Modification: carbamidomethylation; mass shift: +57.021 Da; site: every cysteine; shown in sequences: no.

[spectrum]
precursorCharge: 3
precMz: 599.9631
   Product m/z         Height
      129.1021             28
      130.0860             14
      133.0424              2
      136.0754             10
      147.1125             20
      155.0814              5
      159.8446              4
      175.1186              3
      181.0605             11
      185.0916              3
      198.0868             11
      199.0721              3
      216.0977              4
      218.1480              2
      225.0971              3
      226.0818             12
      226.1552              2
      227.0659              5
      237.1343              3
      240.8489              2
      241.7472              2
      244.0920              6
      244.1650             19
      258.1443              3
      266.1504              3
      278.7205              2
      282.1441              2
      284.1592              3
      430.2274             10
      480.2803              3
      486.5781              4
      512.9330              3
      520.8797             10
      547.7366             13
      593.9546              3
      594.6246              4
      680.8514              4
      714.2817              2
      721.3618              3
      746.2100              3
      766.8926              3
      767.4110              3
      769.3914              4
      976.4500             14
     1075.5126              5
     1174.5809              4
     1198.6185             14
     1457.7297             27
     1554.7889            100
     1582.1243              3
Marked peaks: 147.1125 (y1); 976.4500 (y9); 1075.5126 (y10); 1174.5809 (y11); 680.8514 (y13(2+)); 1457.7297 (y14); 1554.7889 (y15); 244.0920 (b2); 129.1021 (y1-H2O); 130.0860 (y1-NH3); 769.3914 (y15-NH3(2+)); 226.0818 (b2-H2O); 227.0659 (b2-NH3); 216.0977 (a2); 593.9546 (p-H2O(3+)); 155.0814 (int. PG); 185.0916 (int. PS); 225.0971 (int. SH); 266.1504 (int. PSV-H2O); 282.1441 (int. PPS); 284.1592 (int. PSV); 480.2803 (int. PPSVV)
What it could be:
* QDPPSVVVTSHQAPGEK + a sodium ion in place of a proton (+21.982 Da) (site open) (prob. 0.40)
* none of these (prob. 0.60)
Precursor neutral mass: 1796.867 Da

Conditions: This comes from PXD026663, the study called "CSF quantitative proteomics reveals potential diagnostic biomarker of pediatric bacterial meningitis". Sample organism: Homo sapiens. Recorded for this sample: material: cerebrospinal fluid. Protein digestion was performed with trypsin. The instrument was Q Exactive. Peaks come from MaxQuant's processed lists, in which most multiply charged fragments are given as 1+.